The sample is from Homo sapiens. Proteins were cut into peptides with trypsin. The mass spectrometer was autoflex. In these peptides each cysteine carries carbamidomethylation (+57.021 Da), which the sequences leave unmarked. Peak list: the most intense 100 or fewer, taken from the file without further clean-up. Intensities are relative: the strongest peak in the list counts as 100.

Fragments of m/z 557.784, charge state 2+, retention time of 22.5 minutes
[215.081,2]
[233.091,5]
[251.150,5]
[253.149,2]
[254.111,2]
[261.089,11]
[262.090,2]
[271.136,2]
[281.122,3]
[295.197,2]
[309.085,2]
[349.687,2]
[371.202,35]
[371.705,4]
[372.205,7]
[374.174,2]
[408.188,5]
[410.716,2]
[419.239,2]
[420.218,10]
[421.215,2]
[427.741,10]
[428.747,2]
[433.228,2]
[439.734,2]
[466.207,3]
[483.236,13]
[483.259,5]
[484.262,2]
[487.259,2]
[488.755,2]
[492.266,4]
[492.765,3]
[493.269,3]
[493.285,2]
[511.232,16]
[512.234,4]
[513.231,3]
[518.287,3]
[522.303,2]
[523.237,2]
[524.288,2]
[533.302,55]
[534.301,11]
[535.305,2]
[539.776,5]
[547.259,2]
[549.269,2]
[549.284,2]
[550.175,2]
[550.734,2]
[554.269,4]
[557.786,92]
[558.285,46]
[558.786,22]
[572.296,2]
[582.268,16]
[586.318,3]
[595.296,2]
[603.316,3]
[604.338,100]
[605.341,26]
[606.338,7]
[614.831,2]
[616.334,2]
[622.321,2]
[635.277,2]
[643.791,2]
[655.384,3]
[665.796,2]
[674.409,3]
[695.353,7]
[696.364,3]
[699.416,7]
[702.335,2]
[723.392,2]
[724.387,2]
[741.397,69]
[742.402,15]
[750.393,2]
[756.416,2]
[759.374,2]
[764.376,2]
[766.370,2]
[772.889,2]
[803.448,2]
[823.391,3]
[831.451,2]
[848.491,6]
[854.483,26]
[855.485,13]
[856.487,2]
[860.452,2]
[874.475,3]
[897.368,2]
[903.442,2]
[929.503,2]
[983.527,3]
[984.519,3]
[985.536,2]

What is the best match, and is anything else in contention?
MELHALSTGR
Assignment confidence: 99%

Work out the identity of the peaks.
420.22 is y(4), 533.30 is y(5), 604.34 is y(6), 741.40 is y(7), 371.20 is y(7)^2+, 854.48 is y(8), 427.74 is y(8)^2+, 983.53 is y(9), 492.27 is y(9)^2+, 261.09 is b(2), 374.17 is b(3), 511.23 is b(4), 582.27 is b(5), 695.35 is b(6), 723.39 is y(7)-H2O, 483.26 is y(9)-H2O^2+, 764.38 is b(7)-H2O, 483.24 is a(4), 554.27 is a(5), 549.27 is precursor-NH3^2+, 557.79 is precursor^2+, 251.15 is int LH, 262.09 is b(2) iso1, 371.71 is y(7)^2+ iso1, 492.77 is y(9)^2+ iso1, 493.27 is y(9)^2+ iso2, 512.23 is b(4) iso1, 534.30 is y(5) iso1, 535.31 is y(5) iso2, 558.29 is precursor^2+ iso1, 558.79 is precursor^2+ iso2, 605.34 is y(6) iso1, 742.40 is y(7) iso1, 855.49 is y(8) iso1, 856.49 is y(8) iso2